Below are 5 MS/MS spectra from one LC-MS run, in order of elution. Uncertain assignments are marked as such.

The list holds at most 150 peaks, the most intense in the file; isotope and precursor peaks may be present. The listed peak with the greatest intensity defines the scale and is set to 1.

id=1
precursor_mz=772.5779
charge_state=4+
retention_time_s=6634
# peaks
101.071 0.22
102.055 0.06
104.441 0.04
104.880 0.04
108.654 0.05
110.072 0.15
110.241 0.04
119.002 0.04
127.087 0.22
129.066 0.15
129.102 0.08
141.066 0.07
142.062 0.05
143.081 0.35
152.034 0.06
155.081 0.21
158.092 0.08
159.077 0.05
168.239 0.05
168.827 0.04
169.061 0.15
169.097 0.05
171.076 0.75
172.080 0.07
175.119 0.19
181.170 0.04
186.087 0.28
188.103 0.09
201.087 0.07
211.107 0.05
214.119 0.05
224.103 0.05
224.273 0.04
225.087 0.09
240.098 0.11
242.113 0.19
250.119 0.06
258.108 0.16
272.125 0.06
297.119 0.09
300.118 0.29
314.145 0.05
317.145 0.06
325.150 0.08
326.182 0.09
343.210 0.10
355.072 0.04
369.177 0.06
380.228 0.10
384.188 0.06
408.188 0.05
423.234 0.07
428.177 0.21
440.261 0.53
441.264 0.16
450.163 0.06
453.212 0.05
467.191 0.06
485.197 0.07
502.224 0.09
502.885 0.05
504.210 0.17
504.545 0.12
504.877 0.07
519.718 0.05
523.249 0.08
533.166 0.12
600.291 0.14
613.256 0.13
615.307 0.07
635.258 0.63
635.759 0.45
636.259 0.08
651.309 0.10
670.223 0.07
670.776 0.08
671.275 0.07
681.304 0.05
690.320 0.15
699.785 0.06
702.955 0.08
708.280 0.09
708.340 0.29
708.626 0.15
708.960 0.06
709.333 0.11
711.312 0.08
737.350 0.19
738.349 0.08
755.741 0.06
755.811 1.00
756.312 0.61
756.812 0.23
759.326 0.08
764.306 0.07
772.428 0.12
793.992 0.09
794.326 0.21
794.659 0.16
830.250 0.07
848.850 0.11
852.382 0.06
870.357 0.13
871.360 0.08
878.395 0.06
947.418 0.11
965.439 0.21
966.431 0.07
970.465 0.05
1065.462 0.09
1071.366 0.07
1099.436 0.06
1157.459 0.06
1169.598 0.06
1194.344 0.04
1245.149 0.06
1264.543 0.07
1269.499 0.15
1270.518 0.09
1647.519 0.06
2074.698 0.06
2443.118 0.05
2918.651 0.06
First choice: GPP(+15.99)GPTGQP(+15.99)GSP(+15.99)GEQGQP(+15.99)GAP(+15.99)GSC(+57.02)DHC(+57.02)PPAR
ID confidence: moderate
Also possible: GP(+15.99)PGPTGQP(+15.99)GSP(+15.99)GEQGQP(+15.99)GAP(+15.99)GSC(+57.02)DHC(+57.02)PPAR [very low]
Peaks accounted for (first sequence):
immonium Q: 101.071
immonium E: 102.055
immonium H: 110.072
a2: 127.087
internal GA: 129.066
internal TG-H2O: 141.066
internal P(+15.99)G-CO: 143.081
b2: 155.081
y1-NH3: 158.092
internal TG: 159.077
internal PA: 169.097
internal P(+15.99)G: 171.076
internal P(+15.99)G 13C: 172.080
y1: 175.119
internal GQ: 186.087
internal SP(+15.99): 201.087
internal PP(+15.99): 211.107
internal QP(+15.99)-CO: 214.119
internal EQ-H2O: 240.098
internal QP(+15.99): 242.113
b3-H2O: 250.119
internal EQ: 258.108
internal P(+15.99)GE: 300.118
internal QGQ: 314.145
b4: 325.150
y3-NH3: 326.182
y3: 343.210
y6++: 369.177
internal PTGQ: 384.188
y4-NH3: 423.234
internal P(+15.99)GEQ: 428.177
y4: 440.261
y4 13C: 441.264
internal P(+15.99)GEQG: 485.197
y14+++: 504.210
y14+++ 13C: 504.545
y14+++ 13C2: 504.877
b6: 523.249
internal P(+15.99)GSC(+57.02)D: 533.166
y5: 600.291
internal P(+15.99)GEQGQ: 613.256
y11++: 635.258
y11++ 13C: 635.759
y11++ 13C2: 636.259
internal P(+15.99)GSC(+57.02)DH: 670.223
y12++: 670.776
y12++ 13C: 671.275
b8-H2O: 690.320
y6: 737.350
y6 13C: 738.349
y14++: 755.811
y14++ 13C: 756.312
y14++ 13C2: 756.812
y23+++: 793.992
y23+++ 13C: 794.326
y23+++ 13C2: 794.659
y7: 852.382
b10: 878.395
b11-H2O: 947.418
b11: 965.439
y9: 1099.436
b14: 1264.543
y11: 1269.499

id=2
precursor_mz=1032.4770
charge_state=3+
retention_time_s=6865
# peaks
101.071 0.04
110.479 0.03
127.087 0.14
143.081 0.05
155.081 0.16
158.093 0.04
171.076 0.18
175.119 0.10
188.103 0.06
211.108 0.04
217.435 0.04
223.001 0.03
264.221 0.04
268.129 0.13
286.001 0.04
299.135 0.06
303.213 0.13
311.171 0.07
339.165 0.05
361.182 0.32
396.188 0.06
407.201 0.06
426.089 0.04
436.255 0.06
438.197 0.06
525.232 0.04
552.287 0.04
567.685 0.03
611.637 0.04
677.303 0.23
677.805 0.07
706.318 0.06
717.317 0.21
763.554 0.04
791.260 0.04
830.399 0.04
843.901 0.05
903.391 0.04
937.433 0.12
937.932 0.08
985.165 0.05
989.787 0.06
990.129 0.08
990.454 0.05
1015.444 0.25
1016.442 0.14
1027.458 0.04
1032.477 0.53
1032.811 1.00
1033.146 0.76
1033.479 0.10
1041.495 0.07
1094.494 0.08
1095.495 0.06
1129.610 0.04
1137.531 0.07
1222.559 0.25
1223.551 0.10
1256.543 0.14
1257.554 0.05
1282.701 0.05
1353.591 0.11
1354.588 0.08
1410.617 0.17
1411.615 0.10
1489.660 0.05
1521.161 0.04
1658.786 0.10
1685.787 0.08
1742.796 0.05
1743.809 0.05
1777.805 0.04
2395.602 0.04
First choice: AGP(+15.99)PGRP(+15.99)GNSGNAGPP(+15.99)GPVGPP(+15.99)GAP(+15.99)GQP(+15.99)GADGER
ID confidence: very low
Also possible: AGPP(+15.99)GRP(+15.99)GNSGNAGP(+15.99)PGPVGPP(+15.99)GAP(+15.99)GQP(+15.99)GADGER [very low]
Peaks accounted for (first sequence):
a2: 101.071
internal PG-CO: 127.087
internal GP(+15.99)-CO: 143.081
internal PG: 155.081
y1-NH3: 158.093
internal GP(+15.99): 171.076
y1: 175.119
internal P(+15.99)P: 211.108
internal GP(+15.99)P: 268.129
internal P(+15.99)GQ: 299.135
a4: 311.171
b4: 339.165
y3: 361.182
b5: 396.188
b6: 552.287
y14++: 677.303
y14++ 13C: 677.805
y7: 717.317
y20++: 937.433
y20++ 13C: 937.932
y32+++: 989.787
y32+++ 13C: 990.129
y10: 1015.444
y10 13C: 1016.442
p+++: 1032.477
p+++ 13C: 1032.811
p+++ 13C2: 1033.146
p+++ 13C3: 1033.479
b12: 1094.494
b12 13C: 1095.495
b14: 1222.559
y13: 1256.543
y13 13C: 1257.554
y14: 1353.591
y14 13C: 1354.588
y15: 1410.617
y15 13C: 1411.615
b17: 1489.660
b19: 1685.787
b20: 1742.796
b20 13C: 1743.809

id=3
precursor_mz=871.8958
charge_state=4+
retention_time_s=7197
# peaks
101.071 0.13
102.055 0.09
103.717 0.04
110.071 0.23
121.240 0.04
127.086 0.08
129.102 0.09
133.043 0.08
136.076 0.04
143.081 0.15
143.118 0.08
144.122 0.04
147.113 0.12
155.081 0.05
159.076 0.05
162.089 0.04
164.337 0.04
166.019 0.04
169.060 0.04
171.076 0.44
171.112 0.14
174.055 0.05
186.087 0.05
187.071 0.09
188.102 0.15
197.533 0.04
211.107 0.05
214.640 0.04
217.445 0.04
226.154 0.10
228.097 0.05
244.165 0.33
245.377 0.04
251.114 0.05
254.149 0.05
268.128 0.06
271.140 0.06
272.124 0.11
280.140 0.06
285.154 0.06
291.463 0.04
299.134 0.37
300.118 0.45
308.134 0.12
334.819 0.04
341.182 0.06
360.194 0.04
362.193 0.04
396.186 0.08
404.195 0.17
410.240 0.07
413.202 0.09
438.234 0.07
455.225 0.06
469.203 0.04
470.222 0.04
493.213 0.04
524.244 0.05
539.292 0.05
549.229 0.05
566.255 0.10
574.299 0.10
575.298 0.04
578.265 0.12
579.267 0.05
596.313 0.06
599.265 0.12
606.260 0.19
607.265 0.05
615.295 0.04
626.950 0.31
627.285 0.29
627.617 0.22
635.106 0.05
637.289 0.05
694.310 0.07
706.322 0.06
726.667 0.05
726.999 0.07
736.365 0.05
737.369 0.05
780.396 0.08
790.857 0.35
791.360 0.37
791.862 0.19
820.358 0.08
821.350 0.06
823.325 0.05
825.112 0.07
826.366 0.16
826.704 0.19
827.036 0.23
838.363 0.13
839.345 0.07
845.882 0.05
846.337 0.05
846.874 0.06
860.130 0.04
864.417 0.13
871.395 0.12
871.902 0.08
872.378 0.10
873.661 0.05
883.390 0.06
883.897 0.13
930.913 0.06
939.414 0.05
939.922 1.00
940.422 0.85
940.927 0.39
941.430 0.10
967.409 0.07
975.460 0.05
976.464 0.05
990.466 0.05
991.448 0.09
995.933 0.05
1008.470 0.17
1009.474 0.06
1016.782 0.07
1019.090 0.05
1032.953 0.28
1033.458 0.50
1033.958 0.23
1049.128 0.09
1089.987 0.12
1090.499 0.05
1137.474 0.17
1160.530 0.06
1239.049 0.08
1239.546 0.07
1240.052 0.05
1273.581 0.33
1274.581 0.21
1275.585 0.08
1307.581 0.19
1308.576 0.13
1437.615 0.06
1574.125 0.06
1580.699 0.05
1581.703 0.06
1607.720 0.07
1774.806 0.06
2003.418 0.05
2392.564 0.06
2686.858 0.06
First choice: GLP(+15.99)GPP(+15.99)GQQGSP(+15.99)GEIGEP(+15.99)GQP(+15.99)GHP(+15.99)GQSGEQGIC(+57.02)PK
ID confidence: moderate
Also possible: none found
Peaks accounted for:
immonium Q: 101.071
immonium E: 102.055
immonium H: 110.071
internal GP-CO: 127.086
y1-H2O: 129.102
immonium C(cam): 133.043
internal P(+15.99)G-CO: 143.081
a2: 143.118
y1: 147.113
internal GP: 155.081
internal GE-CO: 159.076
internal GE-H2O: 169.060
internal P(+15.99)G: 171.076
b2: 171.112
internal GQ: 186.087
internal GE: 187.071
internal PP(+15.99): 211.107
y2-H2O: 226.154
y2: 244.165
internal HP(+15.99): 251.114
internal P(+15.99)GP: 268.128
internal P(+15.99)GQ: 299.134
internal P(+15.99)GE: 300.118
internal P(+15.99)GH: 308.134
b4: 341.182
internal PP(+15.99)GQ: 396.186
y3: 404.195
a5: 410.240
internal P(+15.99)GEI: 413.202
b5: 438.234
internal P(+15.99)GQP(+15.99)G: 469.203
internal P(+15.99)GEIG: 470.222
internal PP(+15.99)GQQ: 524.244
internal P(+15.99)GPP(+15.99)GQ: 566.255
y5: 574.299
y5 13C: 575.298
internal P(+15.99)GEIGE: 599.265
internal P(+15.99)GQP(+15.99)GH: 606.260
internal P(+15.99)GQP(+15.99)GH 13C: 607.265
y18+++: 626.950
y18+++ 13C: 627.285
y18+++ 13C2: 627.617
y12++: 637.289
y21+++: 726.667
y21+++ 13C: 726.999
b8: 736.365
b8 13C: 737.369
y15++: 790.857
y15++ 13C: 791.360
y15++ 13C2: 791.862
y24+++: 826.366
y24+++ 13C: 826.704
y24+++ 13C2: 827.036
y16-H2O++: 845.882
b9: 864.417
y17++: 883.390
y18-H2O++: 930.913
y18++: 939.922
y18++ 13C: 940.422
y18++ 13C2: 940.927
y18++ 13C3: 941.430
y9: 975.460
y9 13C: 976.464
b11-H2O: 990.466
b11-NH3: 991.448
y19-NH3++: 995.933
b11: 1008.470
b11 13C: 1009.474
y20++: 1032.953
y20++ 13C: 1033.458
y20++ 13C2: 1033.958
y11: 1160.530
y24++: 1239.049
y24++ 13C: 1239.546
y24++ 13C2: 1240.052
y12: 1273.581
y12 13C: 1274.581
y12 13C2: 1275.585
b14: 1307.581
b14 13C: 1308.576
y15: 1580.699
y15 13C: 1581.703

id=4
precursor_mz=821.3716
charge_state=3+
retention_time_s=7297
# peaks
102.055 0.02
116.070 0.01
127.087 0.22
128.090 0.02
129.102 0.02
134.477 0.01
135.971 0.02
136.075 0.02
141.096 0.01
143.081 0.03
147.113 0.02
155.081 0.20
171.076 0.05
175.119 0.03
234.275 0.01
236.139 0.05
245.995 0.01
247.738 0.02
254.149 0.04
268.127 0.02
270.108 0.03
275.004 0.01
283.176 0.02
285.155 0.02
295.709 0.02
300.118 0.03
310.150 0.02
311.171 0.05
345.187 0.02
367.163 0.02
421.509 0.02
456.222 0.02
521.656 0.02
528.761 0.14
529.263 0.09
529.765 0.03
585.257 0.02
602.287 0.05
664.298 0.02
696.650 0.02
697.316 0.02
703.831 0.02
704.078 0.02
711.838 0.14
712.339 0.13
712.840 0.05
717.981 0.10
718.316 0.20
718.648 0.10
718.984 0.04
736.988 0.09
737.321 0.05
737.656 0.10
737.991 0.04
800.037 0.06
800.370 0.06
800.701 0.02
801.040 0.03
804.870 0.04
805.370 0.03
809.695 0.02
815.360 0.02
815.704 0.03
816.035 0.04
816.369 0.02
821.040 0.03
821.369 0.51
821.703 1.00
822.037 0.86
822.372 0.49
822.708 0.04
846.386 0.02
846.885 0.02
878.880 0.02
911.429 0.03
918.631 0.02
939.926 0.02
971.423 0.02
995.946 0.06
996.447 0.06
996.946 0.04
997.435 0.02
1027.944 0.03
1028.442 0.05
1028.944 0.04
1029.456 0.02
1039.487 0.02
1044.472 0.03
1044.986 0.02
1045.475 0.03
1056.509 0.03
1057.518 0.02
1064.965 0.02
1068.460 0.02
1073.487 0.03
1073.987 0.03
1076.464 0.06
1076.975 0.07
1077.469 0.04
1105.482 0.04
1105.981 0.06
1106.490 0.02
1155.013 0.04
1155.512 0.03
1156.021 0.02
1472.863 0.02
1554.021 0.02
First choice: GPVGPP(+15.99)GEM(+15.99)GEPGPDGAP(+15.99)GRP(+15.99)GSP(+15.99)GR
ID confidence: low
Also possible: none found
Peaks accounted for:
immonium E: 102.055
a2: 127.087
a2 13C: 128.090
internal P(+15.99)G-CO: 143.081
b2: 155.081
internal P(+15.99)G: 171.076
y1: 175.119
b3-H2O: 236.139
b3: 254.149
internal GPP(+15.99): 268.127
internal GPD: 270.108
a4: 283.176
internal P(+15.99)GE: 300.118
b4: 311.171
y3: 345.187
internal PGPD: 367.163
y9-NH3++: 456.222
y11++: 528.761
y11++ 13C: 529.263
y11++ 13C2: 529.765
y6-NH3: 585.257
y6: 602.287
y15++: 711.838
y15++ 13C: 712.339
y15++ 13C2: 712.840
y23+++: 736.988
y23+++ 13C: 737.321
y23+++ 13C2: 737.656
y23+++ 13C3: 737.991
p-CH4SO+++: 800.037
p-CH4SO+++ 13C: 800.370
p-CH4SO+++ 13C2: 800.701
p-CH4SO+++ 13C3: 801.040
y17++: 804.870
y17++ 13C: 805.370
p-H2O+++: 815.360
p+++: 821.369
p+++ 13C: 821.703
p+++ 13C2: 822.037
p+++ 13C3: 822.372
y9-NH3: 911.429
y20++: 971.423
y21-CH4SO++: 995.946
y21-CH4SO++ 13C: 996.447
y21-CH4SO++ 13C2: 996.946
y21++: 1027.944
y21++ 13C: 1028.442
y21++ 13C2: 1028.944
y11-NH3: 1039.487
y22-CH4SO++: 1044.472
y11: 1056.509
y11 13C: 1057.518
b12-CH4SO: 1073.487
y22++: 1076.464
y22++ 13C: 1076.975
y22++ 13C2: 1077.469

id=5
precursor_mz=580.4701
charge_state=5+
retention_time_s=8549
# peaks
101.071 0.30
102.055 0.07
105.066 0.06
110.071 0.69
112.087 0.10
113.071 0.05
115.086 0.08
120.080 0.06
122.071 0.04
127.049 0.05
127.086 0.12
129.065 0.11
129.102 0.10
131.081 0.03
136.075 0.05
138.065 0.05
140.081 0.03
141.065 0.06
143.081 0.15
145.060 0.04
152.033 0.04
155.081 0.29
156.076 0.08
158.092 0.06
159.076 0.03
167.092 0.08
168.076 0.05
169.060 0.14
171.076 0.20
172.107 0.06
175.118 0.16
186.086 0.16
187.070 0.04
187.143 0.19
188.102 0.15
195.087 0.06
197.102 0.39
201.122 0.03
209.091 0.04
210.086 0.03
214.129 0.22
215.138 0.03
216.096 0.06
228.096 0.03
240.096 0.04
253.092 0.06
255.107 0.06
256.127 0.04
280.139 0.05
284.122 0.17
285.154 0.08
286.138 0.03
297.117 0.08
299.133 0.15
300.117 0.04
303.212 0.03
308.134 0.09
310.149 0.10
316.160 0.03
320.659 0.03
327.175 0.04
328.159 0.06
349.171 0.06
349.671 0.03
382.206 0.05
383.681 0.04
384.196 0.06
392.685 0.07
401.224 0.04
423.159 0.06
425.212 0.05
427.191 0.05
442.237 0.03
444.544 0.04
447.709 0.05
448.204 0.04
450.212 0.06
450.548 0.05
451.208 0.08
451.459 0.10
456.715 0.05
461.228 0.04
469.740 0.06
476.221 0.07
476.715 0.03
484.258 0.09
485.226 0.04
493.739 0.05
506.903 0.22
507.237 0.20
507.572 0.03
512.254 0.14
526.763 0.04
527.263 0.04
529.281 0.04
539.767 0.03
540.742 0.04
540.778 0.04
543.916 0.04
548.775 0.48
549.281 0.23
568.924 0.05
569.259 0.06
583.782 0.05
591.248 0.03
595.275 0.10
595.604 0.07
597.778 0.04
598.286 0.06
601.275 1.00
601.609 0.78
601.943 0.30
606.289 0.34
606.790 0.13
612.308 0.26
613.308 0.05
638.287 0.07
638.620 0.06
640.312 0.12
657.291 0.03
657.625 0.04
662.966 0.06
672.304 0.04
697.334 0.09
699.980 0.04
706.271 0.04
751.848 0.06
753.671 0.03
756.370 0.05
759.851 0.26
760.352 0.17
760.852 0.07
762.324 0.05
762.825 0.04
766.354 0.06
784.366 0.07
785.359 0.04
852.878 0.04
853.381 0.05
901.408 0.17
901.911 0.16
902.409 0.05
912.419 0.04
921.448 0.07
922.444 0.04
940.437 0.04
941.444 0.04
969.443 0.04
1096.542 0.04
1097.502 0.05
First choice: GRP(+15.99)GQQGSQGQPGEP(+15.99)GHDGTP(+15.99)GRP(+15.99)GPP(+15.99)GR
ID confidence: moderate
Also possible: none found
Peaks accounted for:
immonium Q: 101.071
immonium E: 102.055
immonium H: 110.071
immonium R-NH3: 112.087
internal GS-H2O: 127.049
internal PG-CO: 127.086
internal GT-CO: 131.081
internal GT-H2O: 141.065
internal P(+15.99)G-CO: 143.081
internal GS: 145.060
internal PG: 155.081
y1-NH3: 158.092
internal GT: 159.076
internal GH-CO: 167.092
internal GE-H2O: 169.060
internal P(+15.99)G: 171.076
y1: 175.118
internal GQ: 186.086
internal GE: 187.070
internal SQ-CO: 188.102
internal GH: 195.087
b2-NH3: 197.102
b2: 214.129
internal SQ: 216.096
internal HD: 253.092
internal PGE: 284.122
internal P(+15.99)GQ: 299.133
internal GEP(+15.99): 300.117
internal P(+15.99)GH: 308.134
b3-NH3: 310.149
b6++: 320.659
b3: 327.175
y3-NH3: 328.159
b7++: 349.171
b7++ 13C: 349.671
b8-H2O++: 383.681
b4: 384.196
b8++: 392.685
internal P(+15.99)GHD: 423.159
y4-NH3: 425.212
internal P(+15.99)GQQ: 427.191
y4: 442.237
b9-H2O++: 447.709
b9-NH3++: 448.204
y13+++: 450.212
y13+++ 13C: 450.548
b9++: 456.715
y9-NH3++: 461.228
y9++: 469.740
b10-H2O++: 476.221
b10-NH3++: 476.715
a5: 484.258
b10++: 485.226
y15+++: 506.903
y15+++ 13C: 507.237
y15+++ 13C2: 507.572
b5: 512.254
y11-H2O++: 539.767
b11-NH3++: 540.742
y11++: 548.775
y11++ 13C: 549.281
y17+++: 568.924
y17+++ 13C: 569.259
internal PGEP(+15.99)GH: 591.248
y6-NH3: 595.275
b12++: 597.778
y18+++: 601.275
y18+++ 13C: 601.609
y18+++ 13C2: 601.943
y12++: 606.289
y12++ 13C: 606.790
y6: 612.308
y6 13C: 613.308
b6: 640.312
y20+++: 662.966
b7: 697.334
y23+++: 753.671
a8: 756.370
y15++: 759.851
y15++ 13C: 760.352
y15++ 13C2: 760.852
b8-H2O: 766.354
b8: 784.366
y17++: 852.878
y17++ 13C: 853.381
y18++: 901.408
y18++ 13C: 901.911
y18++ 13C2: 902.409
b9: 912.419
y9-NH3: 921.448
y9-NH3 13C: 922.444
a10: 941.444
b10: 969.443
y11: 1096.542
b11: 1097.502

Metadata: Origin (species): Brugia malayi. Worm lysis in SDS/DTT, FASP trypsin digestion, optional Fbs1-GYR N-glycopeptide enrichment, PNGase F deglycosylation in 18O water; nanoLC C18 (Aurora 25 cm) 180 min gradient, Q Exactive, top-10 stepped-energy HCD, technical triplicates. Conditions of this sample: material: whole worms; time: adult male; treatment: PNGase F deglycosylation in 18O water; extract: total tryptic peptides (no enrichment). Peptides were produced with trypsin as the protease. Acquired on Q Exactive.